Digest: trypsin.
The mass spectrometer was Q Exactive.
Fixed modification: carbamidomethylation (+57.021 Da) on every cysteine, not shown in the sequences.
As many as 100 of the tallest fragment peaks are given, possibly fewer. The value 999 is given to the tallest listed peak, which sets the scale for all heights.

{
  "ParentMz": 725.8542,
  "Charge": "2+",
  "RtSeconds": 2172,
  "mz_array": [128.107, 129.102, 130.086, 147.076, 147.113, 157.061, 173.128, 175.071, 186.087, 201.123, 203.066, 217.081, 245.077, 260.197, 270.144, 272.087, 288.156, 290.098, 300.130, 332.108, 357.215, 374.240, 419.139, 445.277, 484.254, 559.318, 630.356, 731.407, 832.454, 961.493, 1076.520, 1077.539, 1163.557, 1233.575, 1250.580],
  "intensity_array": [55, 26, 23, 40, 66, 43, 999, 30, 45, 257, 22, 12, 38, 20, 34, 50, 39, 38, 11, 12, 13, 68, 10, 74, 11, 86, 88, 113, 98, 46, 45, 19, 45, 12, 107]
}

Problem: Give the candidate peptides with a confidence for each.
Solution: SISSDQ(+0.98)TTANANIK
Chance of being right: 99%

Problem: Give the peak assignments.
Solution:
129.102,y1-H2O+
130.086,y1-NH3+
147.076,int SS-CO
147.113,y1+
157.061,int SS-H2O
173.128,a2+
175.071,int SS
186.087,int AN
201.123,b2+
203.066,int SD
217.081,int DQ(+0.98)-CO
245.077,int DQ(+0.98)
260.197,y2+
270.144,b3-H2O+
272.087,int SSD-H2O
288.156,b3+
290.098,int SSD
300.130,int NAN
332.108,int SDQ(+0.98)
357.215,y3-NH3+
374.240,y3+
419.139,int SSDQ(+0.98)
445.277,y4+
559.318,y5+
630.356,y6+
731.407,y7+
832.454,y8+
961.493,y9+
1076.520,y10+
1163.557,y11+
1250.580,y12+

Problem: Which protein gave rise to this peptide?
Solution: Ras-related protein RABA2a (RABA2A, O04486), residues 181 to 194 (shared; other genes: 1).

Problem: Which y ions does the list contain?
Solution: y1, y2, y3, y4, y5, y6, y7, y8, y9, y10, y11 and y12.

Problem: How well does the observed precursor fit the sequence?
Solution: Calculated m/z: 725.8546; error: -0.6 ppm.